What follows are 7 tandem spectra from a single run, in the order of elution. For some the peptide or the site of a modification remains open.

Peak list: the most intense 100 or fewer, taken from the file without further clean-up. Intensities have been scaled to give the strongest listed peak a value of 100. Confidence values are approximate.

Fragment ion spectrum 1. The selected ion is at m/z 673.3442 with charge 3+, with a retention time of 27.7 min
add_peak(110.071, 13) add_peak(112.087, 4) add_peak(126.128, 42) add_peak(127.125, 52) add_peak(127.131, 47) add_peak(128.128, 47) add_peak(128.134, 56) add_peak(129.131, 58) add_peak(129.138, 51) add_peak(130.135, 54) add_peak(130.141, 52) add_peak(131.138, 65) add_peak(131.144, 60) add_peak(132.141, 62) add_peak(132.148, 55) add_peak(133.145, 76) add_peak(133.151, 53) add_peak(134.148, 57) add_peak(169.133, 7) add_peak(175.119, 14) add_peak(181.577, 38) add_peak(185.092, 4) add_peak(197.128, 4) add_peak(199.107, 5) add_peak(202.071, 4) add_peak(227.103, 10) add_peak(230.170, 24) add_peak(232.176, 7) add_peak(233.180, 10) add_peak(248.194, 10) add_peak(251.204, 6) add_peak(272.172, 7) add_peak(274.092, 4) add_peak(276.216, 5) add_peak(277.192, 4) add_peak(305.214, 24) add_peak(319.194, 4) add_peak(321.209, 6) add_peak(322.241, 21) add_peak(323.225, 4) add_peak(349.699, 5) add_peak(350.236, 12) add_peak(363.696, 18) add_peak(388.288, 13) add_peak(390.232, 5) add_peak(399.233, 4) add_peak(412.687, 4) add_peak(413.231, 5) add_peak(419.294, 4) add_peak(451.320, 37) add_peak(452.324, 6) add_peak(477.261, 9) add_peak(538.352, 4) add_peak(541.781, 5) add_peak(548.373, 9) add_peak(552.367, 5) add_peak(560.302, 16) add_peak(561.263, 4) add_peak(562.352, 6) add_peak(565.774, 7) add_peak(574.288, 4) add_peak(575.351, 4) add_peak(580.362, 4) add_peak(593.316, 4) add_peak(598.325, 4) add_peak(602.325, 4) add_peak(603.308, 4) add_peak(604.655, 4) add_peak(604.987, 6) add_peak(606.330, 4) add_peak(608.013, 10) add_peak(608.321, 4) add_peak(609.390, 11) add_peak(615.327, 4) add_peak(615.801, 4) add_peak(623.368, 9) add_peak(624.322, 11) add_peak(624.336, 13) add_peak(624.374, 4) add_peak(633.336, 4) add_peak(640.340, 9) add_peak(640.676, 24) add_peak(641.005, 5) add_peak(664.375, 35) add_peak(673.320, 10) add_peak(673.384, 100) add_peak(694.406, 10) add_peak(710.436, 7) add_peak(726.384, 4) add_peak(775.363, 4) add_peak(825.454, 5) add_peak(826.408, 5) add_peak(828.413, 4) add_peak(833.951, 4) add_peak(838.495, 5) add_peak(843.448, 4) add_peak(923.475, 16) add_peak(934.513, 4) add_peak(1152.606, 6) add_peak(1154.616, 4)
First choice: (+304.21)-SHS(+79.97)QVQEQTGTK(+304.21)
How sure: 95%
Other contenders: none
Molecular formula: C69[13C]14H139N20[15N]4O31P
Precursor mass error: -0.9 ppm
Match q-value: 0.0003
Species: Mus musculus
Assignments: 451.320 [y1]; 552.367 [y2]; 609.390 [y3]; 710.436 [y4]; 838.495 [y5]; 412.687 [b4 2+]; 598.325 [b3-H3PO4]; 726.384 [b4-H3PO4]; 363.696 [b4-H3PO4 2+]; 825.454 [b5-H3PO4]; 413.231 [b5-H3PO4 2+]; 477.261 [b6-H3PO4 2+]; 541.781 [b7-H3PO4 2+]; 110.071 [imm(H)]; 305.214 [intact tag]; 126.128 [tag reporter]; 127.125 [tag reporter]; 127.131 [tag reporter]; 128.128 [tag reporter]; 128.134 [tag reporter]; 129.131 [tag reporter]; 129.138 [tag reporter]; 130.135 [tag reporter]; 130.141 [tag reporter]; 131.138 [tag reporter]; 131.144 [tag reporter]; 132.141 [tag reporter]; 132.148 [tag reporter]; 133.145 [tag reporter]; 133.151 [tag reporter]; 134.148 [tag reporter]; 452.324 [y1 isotope]

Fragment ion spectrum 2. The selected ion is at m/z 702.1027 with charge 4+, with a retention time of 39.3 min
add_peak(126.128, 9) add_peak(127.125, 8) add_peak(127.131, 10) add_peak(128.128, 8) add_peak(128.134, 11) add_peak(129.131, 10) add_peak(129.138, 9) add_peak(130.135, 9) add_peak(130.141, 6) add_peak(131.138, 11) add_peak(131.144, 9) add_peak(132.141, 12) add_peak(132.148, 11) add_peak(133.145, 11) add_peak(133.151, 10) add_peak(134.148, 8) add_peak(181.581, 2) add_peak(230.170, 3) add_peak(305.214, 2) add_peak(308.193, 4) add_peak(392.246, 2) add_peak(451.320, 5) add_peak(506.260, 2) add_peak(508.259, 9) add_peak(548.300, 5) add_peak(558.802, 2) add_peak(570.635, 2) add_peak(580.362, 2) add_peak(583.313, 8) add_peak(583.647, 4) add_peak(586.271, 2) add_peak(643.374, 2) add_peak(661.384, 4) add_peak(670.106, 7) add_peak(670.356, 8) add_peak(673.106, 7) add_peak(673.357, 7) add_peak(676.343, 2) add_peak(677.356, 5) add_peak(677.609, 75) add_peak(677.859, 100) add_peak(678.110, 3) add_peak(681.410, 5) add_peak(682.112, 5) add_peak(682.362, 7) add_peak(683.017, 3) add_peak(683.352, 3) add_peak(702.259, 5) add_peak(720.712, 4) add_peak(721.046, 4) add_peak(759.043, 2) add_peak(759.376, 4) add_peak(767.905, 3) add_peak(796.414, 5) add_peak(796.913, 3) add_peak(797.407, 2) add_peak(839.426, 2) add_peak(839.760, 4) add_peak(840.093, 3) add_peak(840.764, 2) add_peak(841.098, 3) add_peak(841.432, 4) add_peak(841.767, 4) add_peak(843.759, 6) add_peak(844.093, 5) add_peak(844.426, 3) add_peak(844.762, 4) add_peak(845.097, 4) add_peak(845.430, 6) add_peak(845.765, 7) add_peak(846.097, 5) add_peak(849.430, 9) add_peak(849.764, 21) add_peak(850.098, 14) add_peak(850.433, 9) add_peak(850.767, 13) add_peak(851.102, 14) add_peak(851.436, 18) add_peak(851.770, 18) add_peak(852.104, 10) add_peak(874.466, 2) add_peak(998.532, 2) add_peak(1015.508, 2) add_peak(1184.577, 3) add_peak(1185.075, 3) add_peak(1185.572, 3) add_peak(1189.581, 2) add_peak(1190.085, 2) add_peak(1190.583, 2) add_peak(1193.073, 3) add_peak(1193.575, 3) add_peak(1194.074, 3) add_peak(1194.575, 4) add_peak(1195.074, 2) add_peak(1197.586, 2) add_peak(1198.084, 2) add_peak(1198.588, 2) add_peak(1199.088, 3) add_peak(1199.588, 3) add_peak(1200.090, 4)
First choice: (+304.21)-SSS(+79.97)LPSDRGPPARDSTETEK(+304.21)
How sure: 50%
Other contenders: (+304.21)-SS(+79.97)SLPSDRGPPARDSTETEK(+304.21) 40%; (+304.21)-SSSLPS(+79.97)DRGPPARDSTETEK(+304.21) 5%
Localization is not certain.
Species: Mus musculus
Assignments (top candidate): 451.320 [y1]; 580.362 [y2]; 681.410 [y3]; 998.532 [y6]; 767.905 [y11 2+]; 796.414 [y12 2+]; 874.466 [y13 2+]; 583.313 [y13 3+]; 683.017 [y16 3+]; 720.712 [y17 3+]; 392.246 [b1]; 1015.508 [y16-NH3 2+]; 548.300 [b3-H3PO4]; 661.384 [b4-H3PO4]; 558.802 [b8-H3PO4 2+]; 677.609 [p-H3PO4 4+]; 305.214 [intact tag]; 126.128 [tag reporter]; 127.125 [tag reporter]; 127.131 [tag reporter]; 128.128 [tag reporter]; 128.134 [tag reporter]; 129.131 [tag reporter]; 129.138 [tag reporter]; 130.135 [tag reporter]; 130.141 [tag reporter]; 131.138 [tag reporter]; 131.144 [tag reporter]; 132.141 [tag reporter]; 132.148 [tag reporter]; 133.145 [tag reporter]; 133.151 [tag reporter]; 134.148 [tag reporter]; 583.647 [y13 3+ isotope]; 677.859 [p-H3PO4 4+ isotope]; 678.110 [p-H3PO4 4+ 2nd isotope]; 683.352 [y16 3+ isotope]; 721.046 [y17 3+ isotope]; 796.913 [y12 2+ isotope]; 797.407 [y12 2+ 2nd isotope]

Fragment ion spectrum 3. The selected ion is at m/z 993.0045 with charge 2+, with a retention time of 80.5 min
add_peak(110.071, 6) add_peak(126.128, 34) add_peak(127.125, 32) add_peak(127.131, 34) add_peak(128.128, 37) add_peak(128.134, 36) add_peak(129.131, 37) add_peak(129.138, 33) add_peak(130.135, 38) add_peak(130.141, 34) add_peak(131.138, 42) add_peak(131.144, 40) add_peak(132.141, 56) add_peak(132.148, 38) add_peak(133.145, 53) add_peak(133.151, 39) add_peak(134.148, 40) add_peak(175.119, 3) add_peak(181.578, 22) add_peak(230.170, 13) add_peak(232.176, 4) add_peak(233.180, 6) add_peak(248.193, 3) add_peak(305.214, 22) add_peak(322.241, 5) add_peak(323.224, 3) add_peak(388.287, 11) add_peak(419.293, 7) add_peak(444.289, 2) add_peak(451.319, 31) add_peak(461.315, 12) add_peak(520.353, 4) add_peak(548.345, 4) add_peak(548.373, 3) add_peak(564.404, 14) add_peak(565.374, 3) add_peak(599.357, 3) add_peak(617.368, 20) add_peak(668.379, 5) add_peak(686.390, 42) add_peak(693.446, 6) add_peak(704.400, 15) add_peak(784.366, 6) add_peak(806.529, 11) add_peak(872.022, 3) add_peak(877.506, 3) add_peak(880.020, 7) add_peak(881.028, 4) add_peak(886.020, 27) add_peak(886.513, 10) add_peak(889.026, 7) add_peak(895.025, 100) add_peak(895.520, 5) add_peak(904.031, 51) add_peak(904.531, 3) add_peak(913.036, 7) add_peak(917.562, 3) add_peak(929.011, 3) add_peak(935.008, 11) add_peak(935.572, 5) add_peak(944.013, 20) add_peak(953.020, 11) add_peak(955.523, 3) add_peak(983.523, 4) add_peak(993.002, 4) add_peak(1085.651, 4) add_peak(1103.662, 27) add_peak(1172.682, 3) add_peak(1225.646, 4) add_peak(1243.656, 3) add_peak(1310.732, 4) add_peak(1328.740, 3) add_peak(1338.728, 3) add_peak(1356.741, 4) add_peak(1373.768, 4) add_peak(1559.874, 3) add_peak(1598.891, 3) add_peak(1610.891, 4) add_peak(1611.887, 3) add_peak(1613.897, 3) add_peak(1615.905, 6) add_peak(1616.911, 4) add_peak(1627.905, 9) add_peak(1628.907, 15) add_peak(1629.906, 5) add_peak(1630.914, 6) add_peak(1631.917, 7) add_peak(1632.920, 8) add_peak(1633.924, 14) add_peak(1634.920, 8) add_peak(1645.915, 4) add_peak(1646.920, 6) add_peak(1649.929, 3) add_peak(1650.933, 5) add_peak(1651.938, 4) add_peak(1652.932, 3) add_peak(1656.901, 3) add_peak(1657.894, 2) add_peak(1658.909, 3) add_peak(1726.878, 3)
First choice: (+304.21)-RSS(+79.97)S(+79.97)PAELELK(+304.21)
How sure: 98%
Other contenders: none
Molecular formula: C67[13C]14H141N17[15N]4O31P2
Precursor mass error: +0.8 ppm
Species: Mus musculus
Assignments: 451.319 [y1]; 564.404 [y2]; 693.446 [y3]; 806.529 [y4]; 935.572 [y5]; 1103.662 [y7]; 461.315 [b1]; 548.345 [b2]; 917.562 [y5-H2O]; 1085.651 [y7-H2O]; 1172.682 [y8-H3PO4]; 617.368 [b3-H3PO4]; 784.366 [b4-H3PO4]; 520.353 [a2]; 944.013 [p-H3PO4 2+]; 993.002 [p 2+]; 305.214 [intact tag]; 126.128 [tag reporter]; 127.125 [tag reporter]; 127.131 [tag reporter]; 128.128 [tag reporter]; 128.134 [tag reporter]; 129.131 [tag reporter]; 129.138 [tag reporter]; 130.135 [tag reporter]; 130.141 [tag reporter]; 131.138 [tag reporter]; 131.144 [tag reporter]; 132.141 [tag reporter]; 132.148 [tag reporter]; 133.145 [tag reporter]; 133.151 [tag reporter]; 134.148 [tag reporter]

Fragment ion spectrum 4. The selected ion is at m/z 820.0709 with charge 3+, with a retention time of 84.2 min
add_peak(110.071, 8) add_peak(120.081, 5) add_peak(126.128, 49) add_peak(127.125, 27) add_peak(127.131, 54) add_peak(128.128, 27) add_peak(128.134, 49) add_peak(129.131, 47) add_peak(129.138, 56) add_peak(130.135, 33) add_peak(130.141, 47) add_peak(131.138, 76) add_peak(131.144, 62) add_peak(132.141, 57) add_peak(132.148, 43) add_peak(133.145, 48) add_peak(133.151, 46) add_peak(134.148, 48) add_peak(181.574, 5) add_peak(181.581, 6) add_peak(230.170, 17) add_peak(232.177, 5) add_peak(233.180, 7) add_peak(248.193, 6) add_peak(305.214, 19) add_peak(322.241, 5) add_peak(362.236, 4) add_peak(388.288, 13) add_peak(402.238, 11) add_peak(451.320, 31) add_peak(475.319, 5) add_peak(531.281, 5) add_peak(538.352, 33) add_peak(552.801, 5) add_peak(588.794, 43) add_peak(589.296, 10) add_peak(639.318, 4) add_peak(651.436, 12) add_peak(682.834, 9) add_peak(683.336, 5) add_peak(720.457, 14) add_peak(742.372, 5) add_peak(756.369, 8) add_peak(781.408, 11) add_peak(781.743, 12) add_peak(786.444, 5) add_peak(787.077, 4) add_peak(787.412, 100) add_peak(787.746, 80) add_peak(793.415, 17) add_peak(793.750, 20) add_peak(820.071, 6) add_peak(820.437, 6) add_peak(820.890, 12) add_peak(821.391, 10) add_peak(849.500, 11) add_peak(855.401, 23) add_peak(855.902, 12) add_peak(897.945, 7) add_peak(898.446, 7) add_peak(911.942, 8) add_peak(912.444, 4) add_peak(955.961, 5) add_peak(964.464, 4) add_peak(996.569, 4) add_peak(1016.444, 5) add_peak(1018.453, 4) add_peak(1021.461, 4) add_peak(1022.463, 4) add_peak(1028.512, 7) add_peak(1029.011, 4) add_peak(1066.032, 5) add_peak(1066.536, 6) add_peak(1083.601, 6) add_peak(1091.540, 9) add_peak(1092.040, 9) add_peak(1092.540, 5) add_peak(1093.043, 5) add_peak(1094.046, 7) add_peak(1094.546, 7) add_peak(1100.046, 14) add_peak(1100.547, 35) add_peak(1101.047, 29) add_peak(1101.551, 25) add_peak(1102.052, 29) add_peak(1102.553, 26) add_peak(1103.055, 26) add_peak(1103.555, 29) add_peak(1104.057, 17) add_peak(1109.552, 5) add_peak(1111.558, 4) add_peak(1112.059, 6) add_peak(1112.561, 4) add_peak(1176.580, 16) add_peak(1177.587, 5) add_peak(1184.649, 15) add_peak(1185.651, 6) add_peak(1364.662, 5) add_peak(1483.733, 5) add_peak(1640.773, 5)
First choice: (+304.21)-GLGRDEEDTSFES(+79.97)LSK(+304.21)
How sure: 99%
Other contenders: none
Molecular formula: C89[13C]14H167N22[15N]4O40P
Precursor mass error: -0.5 ppm
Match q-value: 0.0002
Species: Mus musculus
Assignments: 451.320 [y1]; 538.352 [y2]; 651.436 [y3]; 362.236 [b1]; 475.319 [b2]; 402.238 [b5 2+]; 531.281 [b7 2+]; 1176.580 [b8]; 588.794 [b8 2+]; 639.318 [b9 2+]; 1364.662 [b10]; 682.834 [b10 2+]; 756.369 [b11 2+]; 1640.773 [b12]; 720.457 [y4-H3PO4]; 849.500 [y5-H3PO4]; 996.569 [y6-H3PO4]; 1083.601 [y7-H3PO4]; 1184.649 [y8-H3PO4]; 786.444 [b5-NH3]; 855.401 [b13-H3PO4 2+]; 911.942 [b14-H3PO4 2+]; 787.412 [p-H3PO4 3+]; 820.071 [p 3+]; 120.081 [imm(F)]; 305.214 [intact tag]; 126.128 [tag reporter]; 127.125 [tag reporter]; 127.131 [tag reporter]; 128.128 [tag reporter]; 128.134 [tag reporter]; 129.131 [tag reporter]; 129.138 [tag reporter]; 130.135 [tag reporter]; 130.141 [tag reporter]; 131.138 [tag reporter]; 131.144 [tag reporter]; 132.141 [tag reporter]; 132.148 [tag reporter]; 133.145 [tag reporter]; 133.151 [tag reporter]; 134.148 [tag reporter]; 589.296 [b8 2+ isotope]; 683.336 [b10 2+ isotope]; 787.746 [p-H3PO4 3+ isotope]; 855.902 [b13-H3PO4 2+ isotope]; 912.444 [b14-H3PO4 2+ isotope]; 1177.587 [b8 isotope]; 1185.651 [y8-H3PO4 isotope]

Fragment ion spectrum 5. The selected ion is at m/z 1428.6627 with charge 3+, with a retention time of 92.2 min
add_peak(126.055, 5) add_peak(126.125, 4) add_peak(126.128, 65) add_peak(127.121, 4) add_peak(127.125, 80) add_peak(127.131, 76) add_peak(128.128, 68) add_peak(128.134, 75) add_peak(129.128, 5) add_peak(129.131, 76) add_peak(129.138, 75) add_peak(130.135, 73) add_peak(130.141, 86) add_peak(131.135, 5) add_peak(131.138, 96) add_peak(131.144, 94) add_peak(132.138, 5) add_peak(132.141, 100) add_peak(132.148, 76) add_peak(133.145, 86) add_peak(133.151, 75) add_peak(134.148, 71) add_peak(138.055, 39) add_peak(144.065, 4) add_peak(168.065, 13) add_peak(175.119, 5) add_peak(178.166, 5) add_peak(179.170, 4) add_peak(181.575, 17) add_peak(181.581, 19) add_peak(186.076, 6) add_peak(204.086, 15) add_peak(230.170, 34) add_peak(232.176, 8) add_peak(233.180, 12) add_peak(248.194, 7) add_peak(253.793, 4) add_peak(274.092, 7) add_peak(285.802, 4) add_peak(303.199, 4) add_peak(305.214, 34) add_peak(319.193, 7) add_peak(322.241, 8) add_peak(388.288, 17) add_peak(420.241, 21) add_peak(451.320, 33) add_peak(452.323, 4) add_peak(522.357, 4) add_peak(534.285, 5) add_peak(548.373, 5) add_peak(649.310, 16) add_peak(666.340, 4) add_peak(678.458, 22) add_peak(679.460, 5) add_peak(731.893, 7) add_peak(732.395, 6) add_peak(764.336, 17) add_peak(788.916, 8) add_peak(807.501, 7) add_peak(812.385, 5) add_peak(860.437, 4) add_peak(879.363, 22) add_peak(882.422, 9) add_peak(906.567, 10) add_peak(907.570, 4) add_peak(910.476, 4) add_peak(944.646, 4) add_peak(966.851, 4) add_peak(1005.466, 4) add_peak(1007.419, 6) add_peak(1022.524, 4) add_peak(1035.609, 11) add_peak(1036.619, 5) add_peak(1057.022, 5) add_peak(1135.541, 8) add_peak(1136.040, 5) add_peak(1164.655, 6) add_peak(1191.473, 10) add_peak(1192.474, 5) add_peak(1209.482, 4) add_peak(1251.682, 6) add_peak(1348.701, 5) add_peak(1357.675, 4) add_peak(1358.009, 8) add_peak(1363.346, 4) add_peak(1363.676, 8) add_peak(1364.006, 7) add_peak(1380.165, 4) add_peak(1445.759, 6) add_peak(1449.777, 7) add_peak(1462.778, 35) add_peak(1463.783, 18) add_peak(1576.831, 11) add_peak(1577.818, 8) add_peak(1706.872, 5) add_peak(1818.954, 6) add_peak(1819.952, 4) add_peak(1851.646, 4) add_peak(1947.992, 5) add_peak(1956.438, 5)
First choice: (+304.21)-DNDDDQS(+79.97)DK(+304.21)GTY(+79.97)TIELENPNSEEVEARK(+304.21)
How sure: 30%
Other contenders: (+304.21)-DNDDDQSDK(+304.21)GT(+79.97)Y(+79.97)TIELENPNSEEVEARK(+304.21) 20%; (+304.21)-DNDDDQS(+79.97)DK(+304.21)GT(+79.97)YTIELENPNSEEVEARK(+304.21) 15%; (+304.21)-DNDDDQSDK(+304.21)GTY(+79.97)T(+79.97)IELENPNSEEVEARK(+304.21) 10%; another sequence or form 25%
Localization is not certain.
Assignments (top candidate): 451.320 [y1]; 678.458 [y3]; 807.501 [y4]; 906.567 [y5]; 1035.609 [y6]; 1164.655 [y7]; 1251.682 [y8]; 1462.778 [y10]; 731.893 [y10 2+]; 1576.831 [y11]; 788.916 [y11 2+]; 1818.954 [y13]; 1947.992 [y14]; 420.241 [b1]; 534.285 [b2]; 649.310 [b3]; 764.336 [b4]; 879.363 [b5]; 1007.419 [b6]; 1348.701 [y9-NH3]; 1445.759 [y10-NH3]; 1022.524 [y15-NH3 2+]; 1191.473 [b8-H3PO4]; 812.385 [b9-H3PO4 2+]; 305.214 [intact tag]; 126.125 [tag reporter]; 126.128 [tag reporter]; 127.121 [tag reporter]; 127.125 [tag reporter]; 127.131 [tag reporter]; 128.128 [tag reporter]; 128.134 [tag reporter]; 129.128 [tag reporter]; 129.131 [tag reporter]; 129.138 [tag reporter]; 130.135 [tag reporter]; 130.141 [tag reporter]; 131.135 [tag reporter]; 131.138 [tag reporter]; 131.144 [tag reporter]; 132.138 [tag reporter]; 132.141 [tag reporter]; 132.148 [tag reporter]; 133.145 [tag reporter]; 133.151 [tag reporter]; 134.148 [tag reporter]; 452.323 [y1 isotope]; 679.460 [y3 isotope]; 732.395 [y10 2+ isotope]; 907.570 [y5 isotope]; 1036.619 [y6 isotope]; 1192.474 [b8-H3PO4 isotope]; 1463.783 [y10 isotope]; 1819.952 [y13 isotope]

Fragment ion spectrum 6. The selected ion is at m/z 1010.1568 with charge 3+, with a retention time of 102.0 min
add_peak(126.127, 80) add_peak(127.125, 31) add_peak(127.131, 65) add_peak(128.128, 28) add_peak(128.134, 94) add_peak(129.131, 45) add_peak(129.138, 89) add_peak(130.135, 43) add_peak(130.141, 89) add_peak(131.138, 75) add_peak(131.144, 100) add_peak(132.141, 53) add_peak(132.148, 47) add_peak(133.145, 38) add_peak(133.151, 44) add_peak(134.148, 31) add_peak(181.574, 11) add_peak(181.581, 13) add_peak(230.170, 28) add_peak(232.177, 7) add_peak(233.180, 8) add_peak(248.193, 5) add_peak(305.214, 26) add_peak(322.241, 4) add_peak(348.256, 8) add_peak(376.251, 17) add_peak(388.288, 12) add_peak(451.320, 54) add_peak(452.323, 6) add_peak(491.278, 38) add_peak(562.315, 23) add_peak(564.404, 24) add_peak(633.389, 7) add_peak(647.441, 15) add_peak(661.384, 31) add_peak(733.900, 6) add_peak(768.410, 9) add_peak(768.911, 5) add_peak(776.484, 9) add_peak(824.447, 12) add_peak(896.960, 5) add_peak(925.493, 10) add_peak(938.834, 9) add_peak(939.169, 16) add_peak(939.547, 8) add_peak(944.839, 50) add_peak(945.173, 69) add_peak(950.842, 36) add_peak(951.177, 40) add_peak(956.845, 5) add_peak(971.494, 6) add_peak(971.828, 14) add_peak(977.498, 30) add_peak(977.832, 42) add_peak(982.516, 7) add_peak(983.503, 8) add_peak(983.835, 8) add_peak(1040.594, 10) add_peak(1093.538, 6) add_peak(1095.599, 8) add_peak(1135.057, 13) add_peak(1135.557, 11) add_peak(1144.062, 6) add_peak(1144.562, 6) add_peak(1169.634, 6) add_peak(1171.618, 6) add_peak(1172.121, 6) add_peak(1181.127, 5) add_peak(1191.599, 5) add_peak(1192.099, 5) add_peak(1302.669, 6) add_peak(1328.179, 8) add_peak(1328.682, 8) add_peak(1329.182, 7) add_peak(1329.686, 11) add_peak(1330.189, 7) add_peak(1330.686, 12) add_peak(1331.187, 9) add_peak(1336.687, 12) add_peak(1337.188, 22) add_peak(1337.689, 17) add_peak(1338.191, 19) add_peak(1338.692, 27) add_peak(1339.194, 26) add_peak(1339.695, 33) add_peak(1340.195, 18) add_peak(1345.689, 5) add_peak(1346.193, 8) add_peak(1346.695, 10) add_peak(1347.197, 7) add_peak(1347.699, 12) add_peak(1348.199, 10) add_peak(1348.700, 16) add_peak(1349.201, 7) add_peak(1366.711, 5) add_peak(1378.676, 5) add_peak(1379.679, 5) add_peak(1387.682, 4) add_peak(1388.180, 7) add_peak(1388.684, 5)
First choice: (+304.21)-ADAVYTGLNTRS(+79.97)QETYET(+79.97)LK(+304.21)
How sure: 98%
Other contenders: none
Molecular formula: C113[13C]14H206N28[15N]4O48P2
Precursor mass error: -0.1 ppm
Species: Mus musculus
Assignments: 451.320 [y1]; 564.404 [y2]; 376.251 [b1]; 491.278 [b2]; 562.315 [b3]; 661.384 [b4]; 824.447 [b5]; 925.493 [b6]; 982.516 [b7]; 1095.599 [b8]; 733.900 [b11 2+]; 647.441 [y3-H3PO4]; 776.484 [y4-H3PO4]; 939.547 [y5-H3PO4]; 1040.594 [y6-H3PO4]; 1169.634 [y7-H3PO4]; 768.410 [b12-H3PO4 2+]; 896.960 [b14-H3PO4 2+]; 1093.538 [b17-H3PO4 2+]; 348.256 [a1]; 633.389 [a4]; 977.498 [p-H3PO4 3+]; 305.214 [intact tag]; 126.127 [tag reporter]; 127.125 [tag reporter]; 127.131 [tag reporter]; 128.128 [tag reporter]; 128.134 [tag reporter]; 129.131 [tag reporter]; 129.138 [tag reporter]; 130.135 [tag reporter]; 130.141 [tag reporter]; 131.138 [tag reporter]; 131.144 [tag reporter]; 132.141 [tag reporter]; 132.148 [tag reporter]; 133.145 [tag reporter]; 133.151 [tag reporter]; 134.148 [tag reporter]; 452.323 [y1 isotope]; 768.911 [b12-H3PO4 2+ isotope]; 977.832 [p-H3PO4 3+ isotope]

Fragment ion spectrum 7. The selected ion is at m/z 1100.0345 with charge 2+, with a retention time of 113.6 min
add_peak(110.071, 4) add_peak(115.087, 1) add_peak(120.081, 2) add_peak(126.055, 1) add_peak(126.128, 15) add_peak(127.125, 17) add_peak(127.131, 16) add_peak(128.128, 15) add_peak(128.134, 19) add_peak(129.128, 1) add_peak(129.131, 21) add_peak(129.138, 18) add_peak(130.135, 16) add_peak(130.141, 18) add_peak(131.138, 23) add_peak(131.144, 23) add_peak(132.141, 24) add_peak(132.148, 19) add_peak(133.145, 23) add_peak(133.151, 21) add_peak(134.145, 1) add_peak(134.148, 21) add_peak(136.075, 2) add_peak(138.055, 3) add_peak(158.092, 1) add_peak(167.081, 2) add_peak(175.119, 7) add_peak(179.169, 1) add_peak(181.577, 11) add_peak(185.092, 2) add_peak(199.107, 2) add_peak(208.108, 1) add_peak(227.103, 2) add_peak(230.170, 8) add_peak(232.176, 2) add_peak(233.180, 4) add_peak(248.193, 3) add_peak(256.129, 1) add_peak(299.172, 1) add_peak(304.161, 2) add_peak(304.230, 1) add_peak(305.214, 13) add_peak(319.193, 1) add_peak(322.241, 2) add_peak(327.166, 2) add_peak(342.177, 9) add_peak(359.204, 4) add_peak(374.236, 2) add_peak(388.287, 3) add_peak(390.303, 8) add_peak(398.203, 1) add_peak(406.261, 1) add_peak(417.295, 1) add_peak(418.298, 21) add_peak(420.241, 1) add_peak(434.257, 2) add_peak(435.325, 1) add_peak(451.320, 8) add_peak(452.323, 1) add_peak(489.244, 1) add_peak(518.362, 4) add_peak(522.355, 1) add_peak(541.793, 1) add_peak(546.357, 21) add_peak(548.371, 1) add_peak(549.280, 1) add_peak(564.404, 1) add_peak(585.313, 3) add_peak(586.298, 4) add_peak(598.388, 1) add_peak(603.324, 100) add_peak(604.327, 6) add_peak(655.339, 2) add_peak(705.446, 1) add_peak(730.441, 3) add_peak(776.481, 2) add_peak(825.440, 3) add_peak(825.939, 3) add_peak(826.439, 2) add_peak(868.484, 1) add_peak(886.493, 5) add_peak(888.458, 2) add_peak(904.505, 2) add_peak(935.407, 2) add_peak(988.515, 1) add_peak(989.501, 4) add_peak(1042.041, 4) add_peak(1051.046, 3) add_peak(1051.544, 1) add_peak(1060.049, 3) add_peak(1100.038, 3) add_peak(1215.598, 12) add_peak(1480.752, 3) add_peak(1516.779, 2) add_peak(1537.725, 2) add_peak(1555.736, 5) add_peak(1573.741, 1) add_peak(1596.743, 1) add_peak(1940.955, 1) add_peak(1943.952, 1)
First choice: (+304.21)-LQPSSS(+79.97)PETGLDPFPSR
How sure: 85%
Other contenders: (+304.21)-LQPSS(+79.97)SPETGLDPFPSR 15%
Localization is not certain.
Molecular formula: C87[13C]7H149N22[15N]2O34P
Precursor mass error: -1.7 ppm
Species: Mus musculus
Assignments (top candidate): 175.119 [y1]; 359.204 [y3]; 603.324 [y5]; 888.458 [y8]; 989.501 [y9]; 1215.598 [y11]; 418.298 [b1]; 546.357 [b2]; 730.441 [b4]; 1596.743 [b12]; 158.092 [y1-NH3]; 342.177 [y3-NH3]; 489.244 [y4-NH3]; 585.313 [y5-H2O]; 586.298 [y5-NH3]; 1555.736 [y15-H3PO4]; 886.493 [b6-H3PO4]; 390.303 [a1]; 518.362 [a2]; 1051.046 [p-H3PO4 2+]; 1100.038 [p 2+]; 167.081 [int(PS-H2O)]; 185.092 [int(PS)]; 199.107 [int(PE-CO)]; 227.103 [int(PE)]; 120.081 [imm(F)]; 305.214 [intact tag]; 126.128 [tag reporter]; 127.125 [tag reporter]; 127.131 [tag reporter]; 128.128 [tag reporter]; 128.134 [tag reporter]; 129.128 [tag reporter]; 129.131 [tag reporter]; 129.138 [tag reporter]; 130.135 [tag reporter]; 130.141 [tag reporter]; 131.138 [tag reporter]; 131.144 [tag reporter]; 132.141 [tag reporter]; 132.148 [tag reporter]; 133.145 [tag reporter]; 133.151 [tag reporter]; 134.145 [tag reporter]; 134.148 [tag reporter]; 604.327 [y5 isotope]; 1051.544 [p-H3PO4 2+ isotope]

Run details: The specimen is from Mus musculus. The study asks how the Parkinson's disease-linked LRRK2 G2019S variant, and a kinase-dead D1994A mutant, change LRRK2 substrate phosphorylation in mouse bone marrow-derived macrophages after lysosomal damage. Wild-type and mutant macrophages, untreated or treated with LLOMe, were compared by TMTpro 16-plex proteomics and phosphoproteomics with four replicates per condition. Conditions of this sample: material: bone marrow-derived macrophages. The digesting enzyme was trypsin. Which instrument and fragmentation? Orbitrap Eclipse and HCD.